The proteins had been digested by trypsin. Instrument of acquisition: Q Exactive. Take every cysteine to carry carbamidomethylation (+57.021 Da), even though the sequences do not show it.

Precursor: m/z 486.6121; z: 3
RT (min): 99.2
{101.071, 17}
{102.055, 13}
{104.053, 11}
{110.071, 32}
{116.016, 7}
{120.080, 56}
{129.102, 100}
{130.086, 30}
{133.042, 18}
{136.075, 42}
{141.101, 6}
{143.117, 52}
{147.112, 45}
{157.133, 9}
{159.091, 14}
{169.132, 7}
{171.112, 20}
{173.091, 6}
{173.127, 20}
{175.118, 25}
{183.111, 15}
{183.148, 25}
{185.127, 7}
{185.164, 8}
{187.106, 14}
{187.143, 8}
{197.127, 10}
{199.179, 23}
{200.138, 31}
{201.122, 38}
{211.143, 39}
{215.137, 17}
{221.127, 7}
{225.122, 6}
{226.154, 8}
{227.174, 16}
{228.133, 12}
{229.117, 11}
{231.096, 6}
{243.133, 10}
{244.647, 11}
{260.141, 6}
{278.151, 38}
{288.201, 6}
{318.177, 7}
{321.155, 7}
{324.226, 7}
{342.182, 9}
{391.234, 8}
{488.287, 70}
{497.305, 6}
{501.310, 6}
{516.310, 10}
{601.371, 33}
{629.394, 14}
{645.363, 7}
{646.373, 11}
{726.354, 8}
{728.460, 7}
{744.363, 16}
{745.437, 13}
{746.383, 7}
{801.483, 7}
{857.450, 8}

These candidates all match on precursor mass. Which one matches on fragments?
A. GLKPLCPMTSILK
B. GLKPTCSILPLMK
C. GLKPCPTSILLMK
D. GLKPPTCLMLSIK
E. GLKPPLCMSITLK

B
Series b and y, matched ions: 3 for A, 11 for B, 4 for C, 2 for D and 2 for E.

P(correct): 0.99
Peak identities: 129.102 = y1-H2O, 488.287 = y4, 143.117 = a2, 147.112 = y1, 278.151 = y2, 601.371 = y5, 130.086 = y1-NH3, 171.112 = b2, 133.042 = immonium C(cam), 744.363 = b7, 104.053 = immonium M, 244.647 = y4++, 342.182 = PLM internal, 391.234 = y3, 857.450 = b8, 726.354 = b7-H2O, 324.226 = ILP internal, 801.483 = y7, 260.141 = y2-H2O, 497.305 = b5, 141.101 = b3-H2O++